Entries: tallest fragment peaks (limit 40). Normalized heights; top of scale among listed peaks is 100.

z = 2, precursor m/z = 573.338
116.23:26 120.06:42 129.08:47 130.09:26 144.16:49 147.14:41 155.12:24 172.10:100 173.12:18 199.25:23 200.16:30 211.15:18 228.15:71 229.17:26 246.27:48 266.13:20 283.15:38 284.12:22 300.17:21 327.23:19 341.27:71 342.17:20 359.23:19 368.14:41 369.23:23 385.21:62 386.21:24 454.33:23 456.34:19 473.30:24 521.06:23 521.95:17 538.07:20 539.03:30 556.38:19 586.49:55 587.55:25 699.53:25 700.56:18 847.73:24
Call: (+43.01)-QQFLINLVK
Conf.: 0.90
Modifications: carbamylation on the N-terminus
Bonds covered: 8 of 8
Observed mass: 1144.661 Da
Order not shown by the fragments: none
Peak identities: 120.06 [imm. F] | 129.08 [y1-H2O] | 144.16 [a1] | 147.14 [y1] | 172.10 [b1] | 228.15 [y2-H2O] | 246.27 [y2] | 283.15 [b2-NH3] | 300.17 [b2] | 341.27 [y3-H2O] | 359.23 [y3] | 456.34 [y4-NH3] | 473.30 [y4] | 586.49 [y5] | 587.55 [y5 iso1] | 699.53 [y6]

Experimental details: Digest: trypsin. Acquired with HCD fragmentation. Fragment masses are of low resolution, good to about 0.5 m/z.